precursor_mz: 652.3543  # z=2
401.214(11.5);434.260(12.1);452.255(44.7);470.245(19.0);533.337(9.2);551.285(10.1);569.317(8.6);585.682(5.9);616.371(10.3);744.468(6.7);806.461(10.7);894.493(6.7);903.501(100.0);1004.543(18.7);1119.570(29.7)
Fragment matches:
434.260 → y4
533.337 → y5 +V
903.501 → y8 +PC[Propionamide]V
452.255 → y8^2
1004.543 → y9 +T
1119.570 → y10 +D
551.285 → y10-H2O^2
470.245 → internal PC[Propionamide]VV
Possible identities:
- LADTPC[Propionamide]VVVTSK (toss-up, 40%)
- something else (toss-up, 60%)

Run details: Sampled organism(s): Arabidopsis thaliana. Recorded for this sample: strain: Col-0; time: 2.5 weeks growth; medium: soil, 16 hour photoperiod. Digestion protease: trypsin. Measurements were performed with Q Exactive as the instrument.